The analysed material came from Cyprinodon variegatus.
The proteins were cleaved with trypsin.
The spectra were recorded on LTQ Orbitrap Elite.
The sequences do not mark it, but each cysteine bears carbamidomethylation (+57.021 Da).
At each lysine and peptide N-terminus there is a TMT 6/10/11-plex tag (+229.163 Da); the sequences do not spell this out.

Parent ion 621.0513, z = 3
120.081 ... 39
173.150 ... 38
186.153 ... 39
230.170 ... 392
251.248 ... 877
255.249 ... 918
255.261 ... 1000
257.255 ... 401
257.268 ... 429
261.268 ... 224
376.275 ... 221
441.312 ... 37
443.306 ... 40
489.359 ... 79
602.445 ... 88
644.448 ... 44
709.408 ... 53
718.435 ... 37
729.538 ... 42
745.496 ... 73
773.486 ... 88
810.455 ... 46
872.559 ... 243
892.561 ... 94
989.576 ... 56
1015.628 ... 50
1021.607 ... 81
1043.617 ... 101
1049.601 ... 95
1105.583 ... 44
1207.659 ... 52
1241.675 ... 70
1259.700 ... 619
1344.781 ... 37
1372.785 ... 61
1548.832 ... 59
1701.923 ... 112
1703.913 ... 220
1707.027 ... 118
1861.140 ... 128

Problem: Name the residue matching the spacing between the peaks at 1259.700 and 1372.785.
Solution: A residue mass of 113.084, that of leucine or isoleucine (L/I), matches the observed gap of 113.085.

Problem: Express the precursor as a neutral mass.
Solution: The m/z less the proton mass (1.00728), all multiplied by 3, is 1860.132 Da.

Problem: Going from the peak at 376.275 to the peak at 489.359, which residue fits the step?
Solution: The gap comes to 113.084. The residue that fits is leucine or isoleucine (L/I), residue mass 113.084.

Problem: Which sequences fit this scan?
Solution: GKLDGNTDLIK (0.99)

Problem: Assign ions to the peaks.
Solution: 376.275 (y1), 489.359 (y2), 602.445 (y3), 989.576 (y7), 644.448 (b2), 872.559 (b4), 1043.617 (b6), 1259.700 (b8), 1372.785 (b9), 1241.675 (b8-H2O), 729.538 (a3), 1015.628 (a6), 1344.781 (a9), 1861.140 (parent), 230.170 (tag ion)
Further peaks fit a co-eluting peptide: KGEFETGFEK (3+), giving 709.408 (y4), 773.486 (b3), 810.455 (y5), 1049.601 (b5)